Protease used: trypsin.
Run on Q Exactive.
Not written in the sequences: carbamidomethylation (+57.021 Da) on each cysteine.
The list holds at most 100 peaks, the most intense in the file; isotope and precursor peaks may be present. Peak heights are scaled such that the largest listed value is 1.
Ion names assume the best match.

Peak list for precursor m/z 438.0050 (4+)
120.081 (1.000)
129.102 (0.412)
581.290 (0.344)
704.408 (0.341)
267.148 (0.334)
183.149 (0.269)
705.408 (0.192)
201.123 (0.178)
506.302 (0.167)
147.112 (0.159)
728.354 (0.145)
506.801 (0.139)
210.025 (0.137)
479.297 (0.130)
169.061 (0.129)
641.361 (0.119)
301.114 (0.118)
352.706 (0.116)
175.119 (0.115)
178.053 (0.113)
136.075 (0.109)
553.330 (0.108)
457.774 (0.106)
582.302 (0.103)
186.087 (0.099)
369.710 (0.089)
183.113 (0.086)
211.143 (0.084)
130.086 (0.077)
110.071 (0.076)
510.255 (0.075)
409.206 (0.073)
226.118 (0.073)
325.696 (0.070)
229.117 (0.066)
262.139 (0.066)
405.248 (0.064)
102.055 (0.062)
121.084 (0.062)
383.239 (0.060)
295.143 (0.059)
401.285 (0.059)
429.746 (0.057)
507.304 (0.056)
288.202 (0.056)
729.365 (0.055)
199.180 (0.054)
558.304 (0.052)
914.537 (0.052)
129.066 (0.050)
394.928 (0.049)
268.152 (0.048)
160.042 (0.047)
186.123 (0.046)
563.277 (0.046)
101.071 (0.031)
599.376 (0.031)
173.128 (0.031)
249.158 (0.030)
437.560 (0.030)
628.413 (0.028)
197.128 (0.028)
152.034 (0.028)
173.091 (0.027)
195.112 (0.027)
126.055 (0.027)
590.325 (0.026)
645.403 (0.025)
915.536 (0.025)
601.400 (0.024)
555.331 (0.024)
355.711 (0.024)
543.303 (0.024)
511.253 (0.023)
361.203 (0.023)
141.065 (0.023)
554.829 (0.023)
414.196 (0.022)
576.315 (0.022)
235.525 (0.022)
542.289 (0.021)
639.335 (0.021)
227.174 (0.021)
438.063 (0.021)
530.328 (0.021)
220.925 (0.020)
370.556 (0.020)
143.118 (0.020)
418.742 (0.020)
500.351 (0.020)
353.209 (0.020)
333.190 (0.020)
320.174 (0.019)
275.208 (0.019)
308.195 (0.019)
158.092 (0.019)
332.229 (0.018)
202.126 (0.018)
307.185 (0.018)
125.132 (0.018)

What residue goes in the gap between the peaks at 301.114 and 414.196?
The two peaks differ by 113.082; this matches leucine or isoleucine (L/I), residue mass 113.084.

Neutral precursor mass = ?
1747.991 Da. Working: subtract the proton mass 1.00728 from the m/z, then multiply by 4.

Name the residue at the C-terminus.
Lysine (K)

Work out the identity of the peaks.
147.112 y1 +K
275.208 y2 +K
332.229 y3 +G
479.297 y4 +F
704.408 y6 +PQ
352.706 y6++
914.537 y8 +PL
457.774 y8++
506.302 y9++ +P
554.829 y10++ +P
186.087 b2 +GQ
301.114 b3 +D
414.196 b4 +I
542.289 b5 +K
641.361 b6 +V
369.710 b7++ +P
129.102 y1-H2O
130.086 y1-NH3
590.325 y5-NH3
169.061 b2-NH3
158.092 a2
308.195 int. PPL
333.190 int. FGK
405.248 int. PPPL
558.304 int. PQFGK
101.071 Q immonium
120.081 F immonium
121.084 F immonium 13C
353.209 y6++ 13C
506.801 y9++ 13C
507.304 y9++ 13C2
555.331 y10++ 13C
705.408 y6 13C
915.536 y8 13C

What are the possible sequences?
GQDIKVPPPLPQFGKK
Confidence in the match: 0.99
Close rivals: none found

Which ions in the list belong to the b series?
b2, b3, b4, b5, b6 and b7.

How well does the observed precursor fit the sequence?
The m/z should be 438.0069 in theory, so the error is -4.3 ppm.

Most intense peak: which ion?
m/z 120.081 = F immonium; the immonium ion of phenylalanine.

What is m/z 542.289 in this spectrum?
The peak at m/z 542.289 is assigned to b5, which represents the first 5 residues (GQDIK), charge 1+.